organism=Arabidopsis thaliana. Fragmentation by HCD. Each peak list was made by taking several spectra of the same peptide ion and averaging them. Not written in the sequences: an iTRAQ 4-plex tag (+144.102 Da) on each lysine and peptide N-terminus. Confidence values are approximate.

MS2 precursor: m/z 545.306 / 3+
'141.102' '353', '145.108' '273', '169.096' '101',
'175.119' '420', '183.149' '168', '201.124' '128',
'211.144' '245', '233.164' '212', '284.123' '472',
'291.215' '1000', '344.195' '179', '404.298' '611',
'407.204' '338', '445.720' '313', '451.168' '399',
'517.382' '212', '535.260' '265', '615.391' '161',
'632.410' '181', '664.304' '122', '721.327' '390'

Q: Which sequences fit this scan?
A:
#1 FDQEGLPADLIK [0.99]

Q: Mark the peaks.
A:
m/z 291.215: y1
m/z 404.298: y2
m/z 284.123: int. PAD
m/z 721.327: b5
m/z 141.102: int. PA-CO
m/z 407.204: b2
m/z 145.108: cleaved tag
m/z 535.260: b3
m/z 211.144: int. LP
m/z 517.382: y3
m/z 632.410: y4
m/z 183.149: int. LP-CO
m/z 664.304: b4
m/z 169.096: int. PA

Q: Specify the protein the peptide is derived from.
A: Lipoxygenase 2, chloroplastic (LOX2, P38418), residues 632 to 643.

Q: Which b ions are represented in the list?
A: b2, b3, b4 and b5.

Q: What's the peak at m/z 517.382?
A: The annotation at m/z 517.382 is y3, which stands for the last 3 residues (LIK), charge 1+.

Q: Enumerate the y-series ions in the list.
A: y1, y2, y3 and y4.